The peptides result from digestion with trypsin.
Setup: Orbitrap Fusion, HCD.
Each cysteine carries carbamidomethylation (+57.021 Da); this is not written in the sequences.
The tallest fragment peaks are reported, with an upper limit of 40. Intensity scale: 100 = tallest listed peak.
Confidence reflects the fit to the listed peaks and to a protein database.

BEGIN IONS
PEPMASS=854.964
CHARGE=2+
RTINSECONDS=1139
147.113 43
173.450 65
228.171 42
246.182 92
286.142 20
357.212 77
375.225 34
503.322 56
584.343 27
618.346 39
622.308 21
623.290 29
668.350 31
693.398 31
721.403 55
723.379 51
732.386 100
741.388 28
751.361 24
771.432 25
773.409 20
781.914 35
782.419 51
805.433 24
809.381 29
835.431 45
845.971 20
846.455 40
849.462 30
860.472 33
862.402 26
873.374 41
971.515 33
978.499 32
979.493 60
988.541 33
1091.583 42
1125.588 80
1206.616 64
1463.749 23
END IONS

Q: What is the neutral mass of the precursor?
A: First m/z − 1.00728, then × 2: 1707.913 Da.

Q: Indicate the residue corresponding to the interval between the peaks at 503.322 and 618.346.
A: Subtraction gives 115.024, which matches the residue mass of aspartate (D) (115.027).

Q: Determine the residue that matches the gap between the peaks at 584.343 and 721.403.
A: The separation is 137.060, consistent with histidine (H) at residue mass 137.059.

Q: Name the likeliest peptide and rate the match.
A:
* VKENLHQEIDKEVK (prob. 99%)

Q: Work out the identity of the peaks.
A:
b(12)^2+: 732.386
y(2): 246.182
y(9): 1125.588
b(3): 357.212
b(10): 1206.616
y(4): 503.322
b(6): 721.403
b(13)^2+ isotope: 782.419
b(12)-18^2+: 723.379
y(1): 147.113
b(9): 1091.583
b(2): 228.171
precursor-17^2+: 846.455
y(5): 618.346
b(13)^2+: 781.914
y(3): 375.225
y(8)-17: 971.515
y(7): 860.472
y(8): 988.541
b(8): 978.499
y(11)-17^2+: 668.350
b(7): 849.462
y(12)^2+: 741.388
b(5): 584.343
y(13)^2+: 805.433
b(12): 1463.749
precursor-18^2+: 845.971
b(13)-17^2+: 773.409

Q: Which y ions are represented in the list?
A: y1, y2, y3, y4, y5, y7, y8, y9, y12 and y13.

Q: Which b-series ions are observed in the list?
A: b2, b3, b5, b6, b7, b8, b9, b10, b12 and b13.

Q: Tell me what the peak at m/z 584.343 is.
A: mz=584.343; ion=b(5); description=the first 5 residues (VKENL), charge 1+